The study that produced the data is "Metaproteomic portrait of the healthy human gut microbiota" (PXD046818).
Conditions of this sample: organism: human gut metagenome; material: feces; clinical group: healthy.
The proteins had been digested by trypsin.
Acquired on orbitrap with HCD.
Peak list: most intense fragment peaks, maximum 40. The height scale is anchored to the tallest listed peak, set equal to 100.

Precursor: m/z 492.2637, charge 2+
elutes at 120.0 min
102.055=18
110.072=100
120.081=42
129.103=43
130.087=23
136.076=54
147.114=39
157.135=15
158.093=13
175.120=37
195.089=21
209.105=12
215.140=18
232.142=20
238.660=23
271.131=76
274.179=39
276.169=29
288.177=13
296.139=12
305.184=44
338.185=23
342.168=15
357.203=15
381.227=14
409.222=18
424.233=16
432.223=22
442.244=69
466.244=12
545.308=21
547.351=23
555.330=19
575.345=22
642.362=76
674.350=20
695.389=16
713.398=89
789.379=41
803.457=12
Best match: (fo)-ELASLHGTK
Conf.: 0.90
PTMs: formylation on the N-terminus; Precursor error: +4.6 ppm; Share of listed intensity explained: 59%; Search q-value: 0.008; Measured neutral mass: 982.513 Da; Order not fixed by the main ion series: E1-L2, G7-T8
Fragment ions: {"E immonium": 102.055, "H immonium": 110.072, "y1-H2O": 129.103, "y1-NH3": 130.087, "y1": 147.114, "internal HG": 195.089, "b2": 271.131, "internal HGT": 296.139, "y3": 305.184, "internal SLH": 338.185, "b3": 342.168, "y7++": 357.203, "internal ASLH": 409.222, "y4-H2O": 424.233, "y4": 442.244, "y5": 555.330, "y6": 642.362, "y7-H2O": 695.389, "y7": 713.398}